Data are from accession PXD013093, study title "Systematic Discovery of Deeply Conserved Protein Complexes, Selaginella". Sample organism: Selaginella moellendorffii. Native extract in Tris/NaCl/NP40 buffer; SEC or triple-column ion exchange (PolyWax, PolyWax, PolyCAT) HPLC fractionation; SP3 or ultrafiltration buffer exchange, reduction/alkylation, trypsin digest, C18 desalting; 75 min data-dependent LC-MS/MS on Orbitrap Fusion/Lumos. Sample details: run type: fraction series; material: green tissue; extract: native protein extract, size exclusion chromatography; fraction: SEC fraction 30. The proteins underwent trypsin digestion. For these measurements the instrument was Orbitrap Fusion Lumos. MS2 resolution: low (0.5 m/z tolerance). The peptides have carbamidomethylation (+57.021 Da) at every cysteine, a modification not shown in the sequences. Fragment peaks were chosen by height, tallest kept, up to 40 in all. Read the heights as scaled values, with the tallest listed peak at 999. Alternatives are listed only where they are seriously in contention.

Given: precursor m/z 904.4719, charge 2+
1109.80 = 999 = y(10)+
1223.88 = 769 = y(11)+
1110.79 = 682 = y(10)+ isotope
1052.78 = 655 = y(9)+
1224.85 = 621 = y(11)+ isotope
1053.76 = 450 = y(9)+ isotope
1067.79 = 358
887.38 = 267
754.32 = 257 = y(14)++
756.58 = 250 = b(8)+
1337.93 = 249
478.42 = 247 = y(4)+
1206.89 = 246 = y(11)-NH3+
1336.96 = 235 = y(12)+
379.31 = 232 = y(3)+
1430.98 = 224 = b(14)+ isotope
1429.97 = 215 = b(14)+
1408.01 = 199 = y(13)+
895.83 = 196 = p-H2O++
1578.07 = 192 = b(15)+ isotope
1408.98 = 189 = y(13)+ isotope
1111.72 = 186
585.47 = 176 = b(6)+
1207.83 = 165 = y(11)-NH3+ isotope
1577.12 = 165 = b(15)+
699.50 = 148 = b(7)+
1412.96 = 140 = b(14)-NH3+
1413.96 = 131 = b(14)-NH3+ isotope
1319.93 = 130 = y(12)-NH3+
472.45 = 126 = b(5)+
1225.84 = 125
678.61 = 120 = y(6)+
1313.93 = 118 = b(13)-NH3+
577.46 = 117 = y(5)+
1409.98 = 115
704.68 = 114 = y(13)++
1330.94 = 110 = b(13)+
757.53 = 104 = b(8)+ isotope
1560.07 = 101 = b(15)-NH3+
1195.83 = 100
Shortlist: {"DSVVALNGPSW[+3.9949]TVVFGR": "85%"}
Calculated mass: 1806.9264 Da; Error: +1.5 ppm; Bond coverage: 11 of 16; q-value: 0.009; Observed mass: 1806.929 Da; Residues whose order the peaks leave open: D1-V3, P9-W11, G16-R17